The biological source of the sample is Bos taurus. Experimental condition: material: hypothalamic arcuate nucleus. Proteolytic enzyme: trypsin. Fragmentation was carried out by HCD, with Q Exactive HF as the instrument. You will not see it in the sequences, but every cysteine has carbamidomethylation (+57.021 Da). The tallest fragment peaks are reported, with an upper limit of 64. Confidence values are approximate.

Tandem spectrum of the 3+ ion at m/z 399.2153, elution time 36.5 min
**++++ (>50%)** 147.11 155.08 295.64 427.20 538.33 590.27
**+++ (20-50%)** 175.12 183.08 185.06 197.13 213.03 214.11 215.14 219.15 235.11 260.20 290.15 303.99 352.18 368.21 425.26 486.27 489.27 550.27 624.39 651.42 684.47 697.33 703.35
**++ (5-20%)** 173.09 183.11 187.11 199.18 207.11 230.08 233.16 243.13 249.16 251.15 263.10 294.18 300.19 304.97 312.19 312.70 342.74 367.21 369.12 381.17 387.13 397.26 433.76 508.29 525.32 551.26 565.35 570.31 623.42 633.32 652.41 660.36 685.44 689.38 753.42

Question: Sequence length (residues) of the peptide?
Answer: 10 residues.

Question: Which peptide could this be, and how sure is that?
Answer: {"EAELEVQHLK": "confident, 99%"}

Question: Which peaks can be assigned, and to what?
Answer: 147.11 y(1) | 173.09 a(2) | 183.08 b(2)-H2O | 260.20 y(2) | 312.70 y(5)++ | 368.21 y(6)-H2O++ | 397.26 y(3) | 433.76 y(7)++ | 489.27 y(8)-H2O++ | 508.29 y(4)-NH3 | 525.32 y(4) | 624.39 y(5) | 753.42 y(6)